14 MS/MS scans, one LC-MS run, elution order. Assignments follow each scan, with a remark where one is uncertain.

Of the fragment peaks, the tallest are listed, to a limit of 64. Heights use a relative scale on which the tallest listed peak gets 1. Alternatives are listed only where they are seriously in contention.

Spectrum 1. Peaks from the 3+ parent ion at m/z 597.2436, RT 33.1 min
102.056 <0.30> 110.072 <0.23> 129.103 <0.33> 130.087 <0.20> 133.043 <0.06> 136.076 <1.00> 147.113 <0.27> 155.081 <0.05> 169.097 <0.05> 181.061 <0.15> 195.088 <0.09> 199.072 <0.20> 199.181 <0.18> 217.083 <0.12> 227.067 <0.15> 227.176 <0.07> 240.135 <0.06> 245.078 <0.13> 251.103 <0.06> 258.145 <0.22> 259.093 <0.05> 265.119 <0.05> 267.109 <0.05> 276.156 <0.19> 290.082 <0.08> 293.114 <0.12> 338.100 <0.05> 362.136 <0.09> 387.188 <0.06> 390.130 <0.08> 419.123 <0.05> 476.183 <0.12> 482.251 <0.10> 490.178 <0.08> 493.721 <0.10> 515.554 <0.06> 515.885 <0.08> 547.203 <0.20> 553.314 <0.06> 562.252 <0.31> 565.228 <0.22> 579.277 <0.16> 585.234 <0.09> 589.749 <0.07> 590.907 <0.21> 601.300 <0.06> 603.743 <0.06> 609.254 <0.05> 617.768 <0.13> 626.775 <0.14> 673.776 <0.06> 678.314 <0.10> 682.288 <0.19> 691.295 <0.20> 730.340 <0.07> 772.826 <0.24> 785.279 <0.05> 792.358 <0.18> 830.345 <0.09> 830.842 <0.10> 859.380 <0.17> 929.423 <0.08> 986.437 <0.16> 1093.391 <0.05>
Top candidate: EDYEEHGHNIC[+57.0215]EEK with an M+1 precursor [99%]
Order not fixed by the main ion series: C11-E12
What each peak is: 147.113 y1 +K, 276.156 y2 +E, 565.228 y4 +C[+57.0215]E, 678.314 y5 +I, 792.358 y6 +N, 929.423 y7 +H, 986.437 y8 +G, 493.721 y8++, 562.252 y9++ +H, 626.775 y10++ +E, 691.295 y11++ +E, 772.826 y12++ +Y, 515.554 y12+++, 830.345 y13++ +D, 245.078 b2 +ED, 129.103 y1-H2O, 130.087 y1-NH3, 258.145 y2-H2O, 387.188 y3-H2O, 617.768 y10-H2O++, 682.288 y11-H2O++, 227.067 b2-H2O, 390.130 b3-H2O, 785.279 b6-H2O, 490.178 b8-H2O++, 1093.391 b9-H2O, 547.203 b9-H2O++, 603.743 b10-H2O++, 102.056 a1, 217.083 a2, 590.907 parent-H2O+++, 195.088 int(HG), 259.093 int(EE), 265.119 int(YE-CO), 267.109 int(EH), 290.082 int(C[+57.0215]E), 293.114 int(YE), 419.123 int(C[+57.0215]EE), 110.072 imm(H), 133.043 imm(C(cam)), 136.076 imm(Y), 515.885 y12+++ isotope, 830.842 y13++ isotope

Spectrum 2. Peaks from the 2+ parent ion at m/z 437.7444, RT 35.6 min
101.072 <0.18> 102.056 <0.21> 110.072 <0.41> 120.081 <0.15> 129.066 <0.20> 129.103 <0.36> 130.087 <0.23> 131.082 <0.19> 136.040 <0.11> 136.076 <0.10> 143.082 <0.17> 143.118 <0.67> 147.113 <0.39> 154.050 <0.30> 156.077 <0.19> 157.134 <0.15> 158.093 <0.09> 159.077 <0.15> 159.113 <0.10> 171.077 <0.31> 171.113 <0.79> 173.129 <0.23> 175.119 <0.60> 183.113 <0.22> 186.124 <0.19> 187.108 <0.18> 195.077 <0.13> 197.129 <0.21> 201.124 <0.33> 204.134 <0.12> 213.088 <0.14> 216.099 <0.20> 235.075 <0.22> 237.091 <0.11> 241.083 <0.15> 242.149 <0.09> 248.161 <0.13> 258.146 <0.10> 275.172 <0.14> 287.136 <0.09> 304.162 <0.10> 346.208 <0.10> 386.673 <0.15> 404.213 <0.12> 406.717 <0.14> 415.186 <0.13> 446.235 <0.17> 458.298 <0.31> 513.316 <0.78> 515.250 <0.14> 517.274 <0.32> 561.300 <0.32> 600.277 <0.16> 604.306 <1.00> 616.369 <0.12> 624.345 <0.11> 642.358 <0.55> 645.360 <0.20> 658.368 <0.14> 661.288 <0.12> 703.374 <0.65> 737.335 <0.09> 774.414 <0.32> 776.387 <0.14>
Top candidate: VAVSAAAER with an M+1 precursor [99%]
Order not fixed by the main ion series: none
What each peak is: 175.119 y1 +R, 304.162 y2 +E, 446.235 y4 +AA, 517.274 y5 +A, 604.306 y6 +S, 703.374 y7 +V, 774.414 y8 +A, 171.113 b2 +VA, 158.093 y1-NH3, 287.136 y2-NH3, 143.118 a2, 258.146 int(AVS), 102.056 imm(E)

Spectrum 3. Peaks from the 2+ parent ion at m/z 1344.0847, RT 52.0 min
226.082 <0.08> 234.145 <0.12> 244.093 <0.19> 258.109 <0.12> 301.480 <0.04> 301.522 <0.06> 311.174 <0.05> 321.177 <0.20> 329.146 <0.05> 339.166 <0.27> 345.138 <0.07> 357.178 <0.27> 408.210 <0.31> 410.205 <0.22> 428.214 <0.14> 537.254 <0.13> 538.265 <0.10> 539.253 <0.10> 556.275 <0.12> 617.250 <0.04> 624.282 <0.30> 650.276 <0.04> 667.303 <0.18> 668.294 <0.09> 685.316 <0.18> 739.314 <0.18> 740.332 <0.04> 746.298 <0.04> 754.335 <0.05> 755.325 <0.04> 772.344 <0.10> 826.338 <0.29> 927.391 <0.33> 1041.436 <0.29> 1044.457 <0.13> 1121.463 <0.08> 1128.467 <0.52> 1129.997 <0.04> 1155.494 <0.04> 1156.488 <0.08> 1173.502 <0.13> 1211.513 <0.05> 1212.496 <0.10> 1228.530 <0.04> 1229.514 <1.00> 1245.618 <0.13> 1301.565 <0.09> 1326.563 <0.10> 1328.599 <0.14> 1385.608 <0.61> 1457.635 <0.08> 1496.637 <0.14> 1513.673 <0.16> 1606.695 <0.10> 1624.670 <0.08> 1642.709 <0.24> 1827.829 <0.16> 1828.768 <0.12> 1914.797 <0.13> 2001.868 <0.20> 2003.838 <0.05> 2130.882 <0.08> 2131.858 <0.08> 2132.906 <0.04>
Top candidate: ENLAQESSGQEQGVTSNTSDSESSSK with an M+1 precursor [99%]
Order not fixed by the main ion series: E1-N2, S8-Q10, S25-K26
What each peak is: 234.145 y2 +SK, 321.177 y3 +S, 408.210 y4 +S, 537.254 y5 +E, 624.282 y6 +S, 739.314 y7 +D, 826.338 y8 +S, 927.391 y9 +T, 1041.436 y10 +N, 1128.467 y11 +S, 1229.514 y12 +T, 1328.599 y13 +V, 1385.608 y14 +G, 1513.673 y15 +Q, 1642.709 y16 +E, 1914.797 y19 +SGQ, 2001.868 y20 +S, 2130.882 y21 +E, 244.093 b2 +EN, 357.178 b3 +L, 428.214 b4 +A, 556.275 b5 +Q, 685.316 b6 +E, 772.344 b7 +S, 1044.457 b10 +SGQ, 1173.502 b11 +E, 1301.565 b12 +Q, 1457.635 b14 +GV, 1211.513 y12-H2O, 1212.496 y12-NH3, 1496.637 y15-NH3, 1121.463 y22-NH3++, 226.082 b2-H2O, 339.166 b3-H2O, 410.205 b4-H2O, 538.265 b5-H2O, 539.253 b5-NH3, 667.303 b6-H2O, 668.294 b6-NH3, 754.335 b7-H2O, 755.325 b7-NH3, 1155.494 b11-H2O, 1156.488 b11-NH3, 2132.906 b21-NH3, 258.109 int(QE), 329.146 int(AQE)

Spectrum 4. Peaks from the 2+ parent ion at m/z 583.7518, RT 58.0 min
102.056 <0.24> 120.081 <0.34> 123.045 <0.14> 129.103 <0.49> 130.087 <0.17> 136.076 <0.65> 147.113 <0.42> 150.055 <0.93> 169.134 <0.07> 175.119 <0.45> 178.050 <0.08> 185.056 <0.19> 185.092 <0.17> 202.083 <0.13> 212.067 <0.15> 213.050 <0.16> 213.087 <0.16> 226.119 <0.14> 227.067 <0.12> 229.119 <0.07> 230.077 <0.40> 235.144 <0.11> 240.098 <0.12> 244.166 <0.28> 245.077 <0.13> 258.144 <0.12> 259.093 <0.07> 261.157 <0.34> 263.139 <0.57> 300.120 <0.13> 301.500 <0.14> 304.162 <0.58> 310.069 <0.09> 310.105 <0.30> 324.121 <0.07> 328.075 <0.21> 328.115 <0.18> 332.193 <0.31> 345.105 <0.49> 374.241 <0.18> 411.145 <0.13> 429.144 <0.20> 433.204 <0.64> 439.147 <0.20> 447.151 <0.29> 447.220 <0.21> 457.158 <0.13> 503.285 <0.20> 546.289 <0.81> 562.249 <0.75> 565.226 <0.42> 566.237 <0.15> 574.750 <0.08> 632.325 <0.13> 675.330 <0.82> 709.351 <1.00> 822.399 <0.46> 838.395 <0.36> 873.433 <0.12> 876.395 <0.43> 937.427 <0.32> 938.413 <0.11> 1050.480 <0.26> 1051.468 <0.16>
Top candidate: DNDFIN[+0.9840]DGQK [99%]
Order not fixed by the main ion series: G8-Q9
What each peak is: 147.113 y1 +K, 332.193 y3 +GQ, 447.220 y4 +D, 562.249 y5 +N[+0.9840], 675.330 y6 +I, 822.399 y7 +F, 937.427 y8 +D, 1051.468 y9 +N, 230.077 b2 +DN, 345.105 b3 +D, 129.103 y1-H2O, 130.087 y1-NH3, 258.144 y2-NH3, 212.067 b2-H2O, 213.050 b2-NH3, 328.075 b3-NH3, 202.083 a2, 574.750 parent-H2O++, 120.081 imm(F)

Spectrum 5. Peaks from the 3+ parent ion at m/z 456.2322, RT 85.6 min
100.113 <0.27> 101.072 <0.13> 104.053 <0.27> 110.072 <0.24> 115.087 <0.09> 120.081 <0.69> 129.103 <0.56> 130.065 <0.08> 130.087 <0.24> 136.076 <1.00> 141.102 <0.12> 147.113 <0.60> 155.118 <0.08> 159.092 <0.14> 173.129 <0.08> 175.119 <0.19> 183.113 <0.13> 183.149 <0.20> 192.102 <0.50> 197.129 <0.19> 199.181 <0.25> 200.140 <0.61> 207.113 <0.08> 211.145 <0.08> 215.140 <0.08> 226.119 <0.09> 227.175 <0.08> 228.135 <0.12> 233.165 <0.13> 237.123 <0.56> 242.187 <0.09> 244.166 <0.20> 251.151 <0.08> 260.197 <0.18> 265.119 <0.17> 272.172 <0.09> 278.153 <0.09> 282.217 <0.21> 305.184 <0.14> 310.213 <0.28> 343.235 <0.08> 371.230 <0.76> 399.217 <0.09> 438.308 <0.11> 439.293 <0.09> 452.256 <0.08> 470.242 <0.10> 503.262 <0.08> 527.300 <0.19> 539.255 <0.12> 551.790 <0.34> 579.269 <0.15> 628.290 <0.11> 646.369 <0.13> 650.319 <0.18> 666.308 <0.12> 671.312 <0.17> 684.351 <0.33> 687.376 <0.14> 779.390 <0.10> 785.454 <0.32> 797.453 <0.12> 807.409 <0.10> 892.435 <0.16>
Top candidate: YTPLK[+57.0215]ENWMK [65%] / YTPLKE[+57.0215]NWMK [5%]
What each peak is (first sequence): 147.113 y1 +K, 278.153 y2 +M, 892.435 y6, 503.262 y7++ +L, 551.790 y8++ +P, 265.119 b2 +YT, 129.103 y1-H2O, 130.087 y1-NH3, 237.123 a2, 104.053 imm(M), 136.076 imm(Y), 159.092 imm(W)

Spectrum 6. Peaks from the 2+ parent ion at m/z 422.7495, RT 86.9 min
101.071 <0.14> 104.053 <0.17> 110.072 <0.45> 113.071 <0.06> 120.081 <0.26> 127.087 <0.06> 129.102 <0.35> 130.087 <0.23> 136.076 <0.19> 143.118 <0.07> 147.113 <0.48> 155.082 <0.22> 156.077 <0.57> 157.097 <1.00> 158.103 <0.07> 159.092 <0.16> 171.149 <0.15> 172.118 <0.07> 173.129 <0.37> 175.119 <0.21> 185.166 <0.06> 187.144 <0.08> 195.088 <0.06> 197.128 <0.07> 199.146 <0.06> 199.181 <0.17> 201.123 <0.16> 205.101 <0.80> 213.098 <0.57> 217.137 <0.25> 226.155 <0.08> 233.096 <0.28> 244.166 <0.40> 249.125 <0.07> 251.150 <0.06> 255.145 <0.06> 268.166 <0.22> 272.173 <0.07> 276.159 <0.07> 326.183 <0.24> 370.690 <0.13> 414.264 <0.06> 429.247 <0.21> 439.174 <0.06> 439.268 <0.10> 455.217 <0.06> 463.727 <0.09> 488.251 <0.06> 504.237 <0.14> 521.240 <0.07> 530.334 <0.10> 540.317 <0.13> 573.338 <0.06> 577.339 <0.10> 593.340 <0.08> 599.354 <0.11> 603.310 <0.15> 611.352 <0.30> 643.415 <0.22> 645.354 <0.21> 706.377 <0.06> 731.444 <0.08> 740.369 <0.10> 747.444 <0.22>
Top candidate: PGIYGLPK [99%]
Order not fixed by the main ion series: Y4-G5
What each peak is: 147.113 y1 +K, 244.166 y2 +P, 577.339 y5 +YGL, 747.444 y7 +GI, 155.082 b2 +PG, 268.166 b3 +I, 488.251 b5 +YG, 129.102 y1-H2O, 130.087 y1-NH3, 226.155 y2-H2O, 127.087 a2, 136.076 imm(Y)

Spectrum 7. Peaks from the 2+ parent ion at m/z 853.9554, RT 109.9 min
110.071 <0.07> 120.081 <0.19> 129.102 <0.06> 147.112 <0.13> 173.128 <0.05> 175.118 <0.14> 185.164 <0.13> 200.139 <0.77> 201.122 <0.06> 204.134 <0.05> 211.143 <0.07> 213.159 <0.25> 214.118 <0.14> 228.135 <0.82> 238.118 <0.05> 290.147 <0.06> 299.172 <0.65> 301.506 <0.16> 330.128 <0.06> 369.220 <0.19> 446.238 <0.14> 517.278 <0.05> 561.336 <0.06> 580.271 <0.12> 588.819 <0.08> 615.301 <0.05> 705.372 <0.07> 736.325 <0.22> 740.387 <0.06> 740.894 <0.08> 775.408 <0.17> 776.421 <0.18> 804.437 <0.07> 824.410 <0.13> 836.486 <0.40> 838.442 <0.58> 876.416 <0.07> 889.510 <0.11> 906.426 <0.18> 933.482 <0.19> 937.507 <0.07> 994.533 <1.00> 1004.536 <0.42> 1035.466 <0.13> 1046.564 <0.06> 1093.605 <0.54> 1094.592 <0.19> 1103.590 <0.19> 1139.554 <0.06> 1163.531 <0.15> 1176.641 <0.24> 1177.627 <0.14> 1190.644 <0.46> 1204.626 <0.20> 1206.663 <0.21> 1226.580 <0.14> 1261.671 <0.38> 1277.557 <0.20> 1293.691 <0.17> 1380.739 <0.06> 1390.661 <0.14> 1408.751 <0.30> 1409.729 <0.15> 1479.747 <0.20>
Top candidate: NIAFASVDLTNK[+57.0215]ATGK [70%]
What each peak is: 147.112 y1 +K, 204.134 y2 +G, 561.336 y5 +K[+57.0215]AT, 776.421 y7 +TN, 889.510 y8 +L, 1004.536 y9 +D, 1103.590 y10 +V, 1190.644 y11 +S, 1261.671 y12 +A, 1408.751 y13 +F, 740.387 y14++ +A, 228.135 b2 +NI, 299.172 b3 +A, 446.238 b4 +F, 517.278 b5 +A, 129.102 y1-H2O, 200.139 a2, 290.147 int(AFA), 120.081 imm(F), 740.894 y14++ isotope

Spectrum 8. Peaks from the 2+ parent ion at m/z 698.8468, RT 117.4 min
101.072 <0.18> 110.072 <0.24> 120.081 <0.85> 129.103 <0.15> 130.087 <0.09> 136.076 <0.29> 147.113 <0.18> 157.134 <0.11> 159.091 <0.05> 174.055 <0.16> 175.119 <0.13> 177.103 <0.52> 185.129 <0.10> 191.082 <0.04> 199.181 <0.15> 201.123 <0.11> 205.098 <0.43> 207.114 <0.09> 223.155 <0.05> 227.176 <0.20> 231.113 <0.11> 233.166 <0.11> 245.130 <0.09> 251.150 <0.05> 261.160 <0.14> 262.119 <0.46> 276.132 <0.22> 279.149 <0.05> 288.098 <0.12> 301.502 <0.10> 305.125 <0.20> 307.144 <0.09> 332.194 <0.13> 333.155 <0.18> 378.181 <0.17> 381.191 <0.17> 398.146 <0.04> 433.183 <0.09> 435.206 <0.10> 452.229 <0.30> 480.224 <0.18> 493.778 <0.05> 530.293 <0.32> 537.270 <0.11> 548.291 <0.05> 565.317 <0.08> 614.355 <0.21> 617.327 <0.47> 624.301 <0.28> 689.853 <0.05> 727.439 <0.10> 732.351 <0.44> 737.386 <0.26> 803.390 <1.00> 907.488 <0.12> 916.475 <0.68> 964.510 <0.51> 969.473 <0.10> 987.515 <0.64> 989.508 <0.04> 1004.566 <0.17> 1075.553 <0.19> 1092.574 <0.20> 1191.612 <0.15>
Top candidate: NW[+3.9949]QGGILSGGFEK [85%]
Order not fixed by the main ion series: N1-W2, G5-I6, G9-E12
What each peak is: 147.113 y1 +K, 537.270 y5, 624.301 y6 +S, 737.386 y7 +L, 907.488 y9 +GI, 964.510 y10 +G, 1092.574 y11 +Q, 305.125 b2 +NW[+3.9949], 433.183 b3 +Q, 129.103 y1-H2O, 130.087 y1-NH3, 1075.553 y11-NH3, 288.098 b2-NH3, 101.072 imm(Q), 120.081 imm(F), 159.091 imm(W)
Another precursor seems to contribute: GFGFAIADSPTGQK (2+, m/z 698.35): 205.098 b2, 262.119 b3, 332.194 y3, 480.224 b5, 530.293 y5, 617.327 y6, 732.351 y7, 803.390 y8, 916.475 y9, 987.515 y10

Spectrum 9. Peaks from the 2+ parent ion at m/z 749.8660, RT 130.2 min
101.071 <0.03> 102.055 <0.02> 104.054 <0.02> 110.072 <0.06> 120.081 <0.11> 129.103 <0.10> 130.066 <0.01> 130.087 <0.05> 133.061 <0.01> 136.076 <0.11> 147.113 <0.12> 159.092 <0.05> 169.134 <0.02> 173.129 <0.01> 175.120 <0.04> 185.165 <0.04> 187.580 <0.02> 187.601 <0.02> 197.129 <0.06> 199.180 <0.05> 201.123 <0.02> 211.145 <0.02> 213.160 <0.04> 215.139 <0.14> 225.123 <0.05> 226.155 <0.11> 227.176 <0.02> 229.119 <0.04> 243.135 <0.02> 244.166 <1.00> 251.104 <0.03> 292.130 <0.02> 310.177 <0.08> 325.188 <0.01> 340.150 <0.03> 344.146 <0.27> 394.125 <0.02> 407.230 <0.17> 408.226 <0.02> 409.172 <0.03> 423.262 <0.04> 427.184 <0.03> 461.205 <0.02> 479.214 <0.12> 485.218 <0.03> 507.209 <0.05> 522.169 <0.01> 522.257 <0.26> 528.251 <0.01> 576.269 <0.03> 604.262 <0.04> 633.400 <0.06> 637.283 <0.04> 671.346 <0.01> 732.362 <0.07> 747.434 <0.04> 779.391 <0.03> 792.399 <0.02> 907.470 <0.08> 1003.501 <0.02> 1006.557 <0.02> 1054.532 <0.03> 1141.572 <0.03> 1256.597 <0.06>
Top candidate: ELDSFC[+57.0215]NPIIYK [99%]
Order not fixed by the main ion series: E1-L2, P8-I9
What each peak is: 147.113 y1 +K, 310.177 y2 +Y, 423.262 y3 +I, 633.400 y5 +PI, 747.434 y6 +N, 907.470 y7 +C[+57.0215], 1054.532 y8 +F, 1141.572 y9 +S, 1256.597 y10 +D, 243.135 b2 +EL, 129.103 y1-H2O, 130.087 y1-NH3, 225.123 b2-H2O, 340.150 b3-H2O, 427.184 b4-H2O, 102.055 a1, 215.139 a2, 325.188 int(NPI), 485.218 int(C[+57.0215]NPI), 120.081 imm(F), 136.076 imm(Y)

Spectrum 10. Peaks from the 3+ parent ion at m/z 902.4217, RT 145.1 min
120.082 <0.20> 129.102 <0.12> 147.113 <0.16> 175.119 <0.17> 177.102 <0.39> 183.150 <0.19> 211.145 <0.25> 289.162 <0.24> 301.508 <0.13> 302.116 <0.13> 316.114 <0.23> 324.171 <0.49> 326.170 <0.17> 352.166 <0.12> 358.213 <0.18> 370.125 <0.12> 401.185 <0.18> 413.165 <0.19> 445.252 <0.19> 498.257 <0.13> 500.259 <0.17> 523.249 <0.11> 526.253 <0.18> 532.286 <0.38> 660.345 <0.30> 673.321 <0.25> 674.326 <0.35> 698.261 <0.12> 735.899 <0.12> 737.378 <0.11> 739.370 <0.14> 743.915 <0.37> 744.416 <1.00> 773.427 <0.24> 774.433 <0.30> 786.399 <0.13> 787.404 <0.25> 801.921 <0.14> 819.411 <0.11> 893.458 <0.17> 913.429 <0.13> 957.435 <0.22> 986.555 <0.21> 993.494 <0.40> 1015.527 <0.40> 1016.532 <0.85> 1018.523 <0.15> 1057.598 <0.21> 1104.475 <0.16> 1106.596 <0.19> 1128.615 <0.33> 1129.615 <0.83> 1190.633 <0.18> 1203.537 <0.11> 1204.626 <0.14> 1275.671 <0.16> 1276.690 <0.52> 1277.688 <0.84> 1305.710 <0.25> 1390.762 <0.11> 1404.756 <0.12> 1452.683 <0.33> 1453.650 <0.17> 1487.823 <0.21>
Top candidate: TSSGSAGFGKPPAAADVVM[+15.9949]SMSSGDFVK with an M+1 precursor [60%]
What each peak is: 147.113 y1 +K, 739.370 y7, 957.435 y9 +SM, 1104.475 y10 +M[+15.9949], 1203.537 y11 +V, 129.102 y1-H2O, 120.082 imm(F)

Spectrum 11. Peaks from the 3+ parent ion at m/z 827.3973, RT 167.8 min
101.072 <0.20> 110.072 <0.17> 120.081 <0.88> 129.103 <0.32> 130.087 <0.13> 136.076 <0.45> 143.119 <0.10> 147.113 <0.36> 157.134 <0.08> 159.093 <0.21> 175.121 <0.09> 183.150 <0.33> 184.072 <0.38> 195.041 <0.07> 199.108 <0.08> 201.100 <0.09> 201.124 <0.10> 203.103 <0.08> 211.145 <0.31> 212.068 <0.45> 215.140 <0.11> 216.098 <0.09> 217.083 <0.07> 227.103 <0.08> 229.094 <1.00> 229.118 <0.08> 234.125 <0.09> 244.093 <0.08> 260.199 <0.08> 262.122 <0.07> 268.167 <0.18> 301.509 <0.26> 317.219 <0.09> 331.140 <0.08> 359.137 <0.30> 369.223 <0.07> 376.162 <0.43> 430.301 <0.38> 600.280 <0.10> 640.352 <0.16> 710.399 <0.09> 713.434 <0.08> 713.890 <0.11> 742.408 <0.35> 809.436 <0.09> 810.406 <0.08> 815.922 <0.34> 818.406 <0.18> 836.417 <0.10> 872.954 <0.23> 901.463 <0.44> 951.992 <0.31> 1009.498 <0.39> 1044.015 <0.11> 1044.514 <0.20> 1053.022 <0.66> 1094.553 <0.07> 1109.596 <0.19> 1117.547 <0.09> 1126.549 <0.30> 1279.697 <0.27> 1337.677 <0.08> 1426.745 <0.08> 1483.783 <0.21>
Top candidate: NNFSDTGNFGFGIQEH[+57.0215]IDLGIK [55%] / NNFSDTGNFGFGIQE[+57.0215]HIDLGIK [15%] / NNFSDTGNFGFGIQEHID[+57.0215]LGIK [5%]
What each peak is (first sequence): 147.113 y1 +K, 260.199 y2 +I, 317.219 y3 +G, 430.301 y4 +L, 1109.596 y9, 1279.697 y11 +GI, 640.352 y11++, 1426.745 y12 +F, 713.890 y12++, 1483.783 y13 +G, 742.408 y13++, 815.922 y14++ +F, 872.954 y15++ +N, 901.463 y16++ +G, 951.992 y17++ +T, 1009.498 y18++ +D, 1053.022 y19++ +S, 1126.549 y20++ +F, 229.094 b2 +NN, 376.162 b3 +F, 129.103 y1-H2O, 130.087 y1-NH3, 1044.015 y19-H2O++, 1044.514 y19-NH3++, 1117.547 y20-H2O++, 212.068 b2-NH3, 359.137 b3-NH3, 201.100 a2, 201.124 int(ID-CO), 217.083 int(DT), 229.118 int(ID), 101.072 imm(Q), 110.072 imm(H), 120.081 imm(F)

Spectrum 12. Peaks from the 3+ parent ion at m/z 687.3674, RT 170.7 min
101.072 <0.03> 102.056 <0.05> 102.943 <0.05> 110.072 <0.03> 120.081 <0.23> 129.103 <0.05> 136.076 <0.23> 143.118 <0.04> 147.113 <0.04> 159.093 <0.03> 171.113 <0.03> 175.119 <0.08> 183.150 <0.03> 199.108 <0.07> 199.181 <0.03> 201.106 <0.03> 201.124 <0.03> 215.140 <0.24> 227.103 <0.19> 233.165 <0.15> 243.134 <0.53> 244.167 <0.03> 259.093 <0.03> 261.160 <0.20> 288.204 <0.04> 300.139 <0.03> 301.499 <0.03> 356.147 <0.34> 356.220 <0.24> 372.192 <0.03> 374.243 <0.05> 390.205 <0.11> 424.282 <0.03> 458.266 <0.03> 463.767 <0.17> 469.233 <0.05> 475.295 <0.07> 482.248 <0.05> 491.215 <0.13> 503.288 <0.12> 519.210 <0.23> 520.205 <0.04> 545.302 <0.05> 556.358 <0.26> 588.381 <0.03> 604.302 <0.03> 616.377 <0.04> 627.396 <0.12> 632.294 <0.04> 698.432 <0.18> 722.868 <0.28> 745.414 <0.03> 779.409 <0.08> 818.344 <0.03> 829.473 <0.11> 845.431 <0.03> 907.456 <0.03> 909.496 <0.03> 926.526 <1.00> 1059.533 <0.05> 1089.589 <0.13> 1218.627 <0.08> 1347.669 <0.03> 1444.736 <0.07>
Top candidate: LELFLPEEYPMAAPK[+57.0215]VR [70%]
What each peak is: 175.119 y1 +R, 556.358 y4 +PK[+57.0215]V, 627.396 y5 +A, 698.432 y6 +A, 829.473 y7 +M, 926.526 y8 +P, 463.767 y8++, 1089.589 y9 +Y, 545.302 y9++, 1218.627 y10 +E, 1347.669 y11 +E, 1444.736 y12 +P, 722.868 y12++, 779.409 y13++ +L, 243.134 b2 +LE, 356.220 b3 +L, 503.288 b4 +F, 616.377 b5 +L, 215.140 a2, 475.295 a4, 588.381 a5, 199.108 int(PE-CO), 227.103 int(PE), 233.165 int(LF-CO), 259.093 int(EE), 261.160 int(LF), 300.139 int(PMA), 356.147 int(PEE), 372.192 int(ELF-H2O), 374.243 int(LFL), 390.205 int(ELF), 469.233 int(LPEE), 519.210 int(PEEY), 102.056 imm(E), 120.081 imm(F), 136.076 imm(Y)

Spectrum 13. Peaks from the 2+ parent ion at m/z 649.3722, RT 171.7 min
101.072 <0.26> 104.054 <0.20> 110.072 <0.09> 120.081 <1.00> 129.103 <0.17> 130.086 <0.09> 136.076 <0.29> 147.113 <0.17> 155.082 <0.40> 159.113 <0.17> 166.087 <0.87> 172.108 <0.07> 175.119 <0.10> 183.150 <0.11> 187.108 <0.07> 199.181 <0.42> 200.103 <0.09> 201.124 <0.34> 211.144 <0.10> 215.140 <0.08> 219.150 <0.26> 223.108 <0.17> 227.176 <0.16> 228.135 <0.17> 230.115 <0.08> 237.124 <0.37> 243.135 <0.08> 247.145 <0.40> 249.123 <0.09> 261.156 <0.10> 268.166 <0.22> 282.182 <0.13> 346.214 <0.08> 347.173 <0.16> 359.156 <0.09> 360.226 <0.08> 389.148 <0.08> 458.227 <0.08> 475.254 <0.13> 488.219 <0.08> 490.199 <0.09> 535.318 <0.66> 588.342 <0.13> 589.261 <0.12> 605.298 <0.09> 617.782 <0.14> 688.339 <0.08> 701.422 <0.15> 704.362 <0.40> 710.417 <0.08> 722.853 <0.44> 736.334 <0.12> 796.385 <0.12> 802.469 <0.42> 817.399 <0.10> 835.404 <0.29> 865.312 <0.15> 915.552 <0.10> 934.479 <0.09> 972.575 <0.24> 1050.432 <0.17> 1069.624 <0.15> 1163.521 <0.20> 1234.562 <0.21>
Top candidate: N[+0.9840]IPGITLLDVNK [90%] / NIPGITLLDVNK with an M+1 precursor [5%]
Order not fixed by the main ion series: N1-I2
What each peak is (first sequence): 147.113 y1 +K, 261.156 y2 +N, 360.226 y3 +V, 475.254 y4 +D, 588.342 y5 +L, 701.422 y6 +L, 802.469 y7 +T, 915.552 y8 +I, 972.575 y9 +G, 1069.624 y10 +P, 535.318 y10++, 710.417 b7, 129.103 y1-H2O, 130.086 y1-NH3, 458.227 y4-NH3, 201.124 a2, 268.166 int(IPG)

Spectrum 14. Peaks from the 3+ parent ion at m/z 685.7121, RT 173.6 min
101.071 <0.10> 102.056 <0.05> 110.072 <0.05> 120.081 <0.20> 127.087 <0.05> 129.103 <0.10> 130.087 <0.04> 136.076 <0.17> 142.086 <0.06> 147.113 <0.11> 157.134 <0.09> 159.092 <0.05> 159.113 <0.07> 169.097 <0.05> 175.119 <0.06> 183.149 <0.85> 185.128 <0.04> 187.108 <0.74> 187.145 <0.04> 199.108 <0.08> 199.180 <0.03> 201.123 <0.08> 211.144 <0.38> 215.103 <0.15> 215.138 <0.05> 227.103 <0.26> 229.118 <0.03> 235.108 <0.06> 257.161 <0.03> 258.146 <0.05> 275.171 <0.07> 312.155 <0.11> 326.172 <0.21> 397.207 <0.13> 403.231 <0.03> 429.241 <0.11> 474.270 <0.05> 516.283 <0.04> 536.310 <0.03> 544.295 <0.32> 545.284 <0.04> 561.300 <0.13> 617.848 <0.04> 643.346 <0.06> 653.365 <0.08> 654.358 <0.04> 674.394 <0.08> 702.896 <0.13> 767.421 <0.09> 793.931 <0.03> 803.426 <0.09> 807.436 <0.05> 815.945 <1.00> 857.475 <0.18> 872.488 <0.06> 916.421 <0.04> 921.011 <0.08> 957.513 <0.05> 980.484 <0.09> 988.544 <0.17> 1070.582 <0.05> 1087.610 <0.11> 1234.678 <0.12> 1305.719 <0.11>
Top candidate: DVPLPEVAFVK[+57.0215]ELSAQQK [75%]
What each peak is: 147.113 y1 +K, 275.171 y2 +Q, 403.231 y3 +Q, 474.270 y4 +A, 561.300 y5 +S, 674.394 y6 +L, 803.426 y7 +E, 988.544 y8 +K[+57.0215], 1087.610 y9 +V, 1234.678 y10 +F, 617.848 y10++, 1305.719 y11 +A, 653.365 y11++, 702.896 y12++ +V, 767.421 y13++ +E, 815.945 y14++ +P, 872.488 y15++ +L, 921.011 y16++ +P, 215.103 b2 +DV, 312.155 b3 +P, 129.103 y1-H2O, 130.087 y1-NH3, 257.161 y2-H2O, 258.146 y2-NH3, 1070.582 y9-NH3, 807.436 y14-NH3++, 187.108 a2, 183.149 int(PL-CO), 199.108 int(PE-CO), 201.123 int(LS), 211.144 int(PL), 227.103 int(PE), 229.118 int(EV), 326.172 int(PEV), 397.207 int(PEVA), 536.310 int(PLPEV), 643.346 int(PEVAFV), 101.071 imm(Q), 102.056 imm(E), 120.081 imm(F)

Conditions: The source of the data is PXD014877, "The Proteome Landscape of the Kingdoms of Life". A survey of the proteomes of about 100 taxonomically diverse organisms from all kingdoms of life (bacteria, archaea, protists, fungi, plants, animals), measured with one standardized workflow using a microstructured chromatography column. Eukaryotic digests were split into 8 high-pH reversed-phase fractions, while prokaryotes were measured as single runs. The data are used to compare proteome composition across species and to train peptide property prediction. The sample: organism: Gallus gallus; fraction: high-pH fraction 7. Proteins were subjected to digestion with trypsin. Fragmentation was carried out by HCD, with Q Exactive as the instrument.